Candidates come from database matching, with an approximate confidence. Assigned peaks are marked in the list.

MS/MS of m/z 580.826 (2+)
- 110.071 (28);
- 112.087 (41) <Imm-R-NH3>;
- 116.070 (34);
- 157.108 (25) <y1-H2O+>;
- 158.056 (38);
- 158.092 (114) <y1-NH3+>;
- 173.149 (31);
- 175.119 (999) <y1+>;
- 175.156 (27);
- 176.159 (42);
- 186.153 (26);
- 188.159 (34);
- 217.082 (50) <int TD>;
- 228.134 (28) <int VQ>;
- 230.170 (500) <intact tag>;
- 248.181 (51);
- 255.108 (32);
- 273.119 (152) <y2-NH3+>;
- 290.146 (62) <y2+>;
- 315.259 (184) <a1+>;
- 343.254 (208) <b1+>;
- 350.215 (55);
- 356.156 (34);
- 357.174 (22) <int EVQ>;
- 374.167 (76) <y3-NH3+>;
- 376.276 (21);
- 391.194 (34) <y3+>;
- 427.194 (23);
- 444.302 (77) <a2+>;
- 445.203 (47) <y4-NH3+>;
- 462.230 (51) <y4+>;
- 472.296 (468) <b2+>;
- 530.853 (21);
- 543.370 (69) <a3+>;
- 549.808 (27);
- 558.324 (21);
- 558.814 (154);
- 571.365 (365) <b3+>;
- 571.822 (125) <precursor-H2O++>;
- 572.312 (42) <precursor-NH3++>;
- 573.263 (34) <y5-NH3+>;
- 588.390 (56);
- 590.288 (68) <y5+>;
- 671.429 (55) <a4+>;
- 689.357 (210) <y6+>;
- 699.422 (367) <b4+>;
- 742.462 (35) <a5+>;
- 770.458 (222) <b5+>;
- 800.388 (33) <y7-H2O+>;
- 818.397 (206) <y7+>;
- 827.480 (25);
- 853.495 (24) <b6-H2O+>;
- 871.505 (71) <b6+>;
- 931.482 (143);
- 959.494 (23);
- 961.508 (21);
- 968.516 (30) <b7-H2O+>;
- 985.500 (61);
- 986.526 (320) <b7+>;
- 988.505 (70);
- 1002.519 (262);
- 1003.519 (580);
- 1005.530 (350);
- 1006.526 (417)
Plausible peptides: {"[TMT6plex]-LEVQATDR": "99%"}
Molecular formula: C46[13C]4H86N13[15N]O17
Matched intensity: 67%
Bond coverage: 7 of 7

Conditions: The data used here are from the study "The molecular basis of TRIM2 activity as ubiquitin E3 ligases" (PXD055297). The study covers Homo sapiens and Mus musculus. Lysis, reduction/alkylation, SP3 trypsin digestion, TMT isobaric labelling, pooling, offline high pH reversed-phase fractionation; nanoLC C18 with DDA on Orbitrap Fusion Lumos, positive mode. Sample details: method: TMT isobaric labelling, high pH reversed-phase fractionation, nanoLC-MS/MS DDA; fraction: fraction 7. Digestion protease: trypsin. Acquired with HCD fragmentation.